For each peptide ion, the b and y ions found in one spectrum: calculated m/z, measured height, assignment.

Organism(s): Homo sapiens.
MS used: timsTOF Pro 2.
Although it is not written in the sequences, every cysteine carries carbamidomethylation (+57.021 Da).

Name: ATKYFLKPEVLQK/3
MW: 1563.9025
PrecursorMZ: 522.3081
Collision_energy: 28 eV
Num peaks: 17
275.171 10 y2
301.187 56 b3
357.213 61 y6(2+)
388.255 41 y3
421.261 23 y7(2+)
464.250 46 b4
487.324 38 y4
551.337 100 y9(2+)
611.319 14 b5
616.366 25 y5
632.869 31 y10(2+)
696.916 26 y11(2+)
713.419 92 y6
724.403 39 b6
841.514 26 y7
1101.667 21 y9
1290.746 22 b11

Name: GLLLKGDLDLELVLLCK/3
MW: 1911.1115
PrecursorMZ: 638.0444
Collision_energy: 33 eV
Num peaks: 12
307.143 35 y2
420.228 100 y3
533.312 54 y4
582.397 15 b6
584.335 55 b11(2+)
632.380 32 y5
745.464 81 y6
810.508 99 b8
874.507 20 y7
925.535 68 b9
1038.619 30 b10
1167.662 14 b11

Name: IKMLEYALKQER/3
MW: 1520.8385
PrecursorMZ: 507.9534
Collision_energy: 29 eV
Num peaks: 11
454.253 100 y7(2+)
518.775 40 y8(2+)
560.315 50 y4
575.317 33 y9(2+)
640.837 61 y10(2+)
673.399 33 y5
704.884 14 y11(2+)
744.436 29 y6
907.500 14 y7
1036.542 36 y8
1149.626 31 y9

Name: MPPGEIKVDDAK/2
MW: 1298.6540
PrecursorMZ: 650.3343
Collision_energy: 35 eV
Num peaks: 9
218.150 30 y2
547.272 100 y5
625.301 28 b6
675.367 31 y6
917.494 12 y8
967.492 33 b9
974.515 27 y9
1071.568 43 y10
1082.519 28 b10

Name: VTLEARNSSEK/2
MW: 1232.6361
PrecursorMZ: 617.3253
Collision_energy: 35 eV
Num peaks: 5
514.287 52 b5
791.401 100 y7
920.443 84 y8
1033.527 20 y9
1134.575 76 y10

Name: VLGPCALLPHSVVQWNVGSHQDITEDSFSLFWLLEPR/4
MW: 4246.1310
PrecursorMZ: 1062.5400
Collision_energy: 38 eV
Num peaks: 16
272.172 34 y2
401.214 81 y3
407.235 49 y6(2+)
480.769 37 y7(2+)
514.298 63 y4
573.310 33 b11(2+)
580.827 59 y9(2+)
598.302 19 b6
627.382 100 y5
711.386 14 b7
813.462 59 y6
824.470 13 b8
960.530 29 y7
1160.646 13 y9
1198.102 65 b22(2+)
1544.253 14 b28(2+)

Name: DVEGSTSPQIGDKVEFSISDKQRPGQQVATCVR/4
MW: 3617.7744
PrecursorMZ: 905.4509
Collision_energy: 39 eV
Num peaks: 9
344.145 49 b3
488.199 100 b5
589.246 78 b6
676.278 58 b7
700.365 93 y12(2+)
764.412 56 y13(2+)
901.390 24 b9
1039.034 24 y18(2+)
1472.259 62 y26(2+)

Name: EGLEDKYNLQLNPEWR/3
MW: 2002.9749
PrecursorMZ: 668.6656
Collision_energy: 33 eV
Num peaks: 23
294.150 64 y4(2+)
300.155 52 b3
351.172 85 y5(2+)
361.198 63 y2
407.714 25 y6(2+)
429.198 46 b4
471.743 25 y7(2+)
475.217 57 b8(2+)
490.241 57 y3
531.759 63 b9(2+)
587.294 53 y4
672.320 35 b6
701.337 73 y5
788.399 24 y12(2+)
814.421 39 y6
835.383 13 b7
852.921 100 y13(2+)
942.479 11 y7
949.426 12 b8
1055.563 62 y8
1062.510 61 b9
1190.569 25 b10
1332.670 13 y10

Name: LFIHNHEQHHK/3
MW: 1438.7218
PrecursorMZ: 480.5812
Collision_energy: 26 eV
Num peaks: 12
261.160 35 b2
284.172 19 y2
421.231 16 y3
533.750 100 y8(2+)
590.292 40 y9(2+)
678.332 48 y5
762.405 24 b6
815.391 21 y6
891.447 16 b7
929.434 60 y7
1066.493 65 y8
1179.577 16 y9

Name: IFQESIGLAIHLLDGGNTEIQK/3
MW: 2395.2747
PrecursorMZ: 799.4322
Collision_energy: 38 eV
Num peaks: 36
259.153 20 y4(2+)
261.160 47 b2
275.171 46 y2
388.255 36 y3
389.218 100 b3
395.209 26 y7(2+)
517.298 10 y4
518.261 54 b4
605.293 26 b5
661.877 65 b12(2+)
662.846 45 y12(2+)
719.388 45 y13(2+)
732.389 9 y6
754.907 31 y14(2+)
789.410 22 y7
811.449 40 y15(2+)
839.960 78 y16(2+)
846.432 61 y8
888.483 9 b8
896.502 25 y17(2+)
940.018 38 y18(2+)
940.499 56 b18(2+)
959.520 22 b9
961.458 31 y9
1004.539 36 y19(2+)
1005.021 45 b19(2+)
1061.563 40 b20(2+)
1068.568 25 y20(2+)
1074.543 40 y10
1125.592 10 b21(2+)
1142.103 34 y21(2+)
1187.627 34 y11
1209.663 21 b11
1324.686 49 y12
1437.770 9 y13
1508.807 30 y14

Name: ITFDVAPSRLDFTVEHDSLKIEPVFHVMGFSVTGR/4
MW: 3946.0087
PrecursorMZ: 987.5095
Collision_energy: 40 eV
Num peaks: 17
519.289 45 y5
545.777 80 y10(2+)
576.303 17 b5
647.340 37 b6
723.378 23 y7
838.435 53 y15(2+)
854.419 72 y8
914.965 82 b16(2+)
953.487 33 y9
972.479 42 b17(2+)
987.526 88 b9
1002.540 42 y18(2+)
1015.995 52 b18(2+)
1090.546 100 y10
1215.637 18 b11
1429.242 20 b25(2+)
1562.821 18 b14

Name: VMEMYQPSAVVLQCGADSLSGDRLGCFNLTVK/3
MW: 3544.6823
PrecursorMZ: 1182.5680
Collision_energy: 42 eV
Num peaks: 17
360.159 84 b3
491.199 67 b4
654.263 98 b5
733.875 41 y13(2+)
782.321 66 b6
1035.491 41 y19(2+)
1037.443 46 b9
1099.520 48 y20(2+)
1136.511 84 b10
1156.062 49 y21(2+)
1255.130 21 y23(2+)
1290.649 18 y24(2+)
1382.692 77 y26(2+)
1446.721 66 y27(2+)
1528.252 100 y28(2+)
1593.773 20 y29(2+)
1658.294 41 y30(2+)

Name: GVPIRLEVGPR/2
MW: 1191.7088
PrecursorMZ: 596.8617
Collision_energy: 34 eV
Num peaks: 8
329.193 48 y3
428.262 16 y4
523.335 100 b5
670.388 19 y6
765.462 19 b7
826.489 58 y7
921.552 34 b9
1018.604 42 b10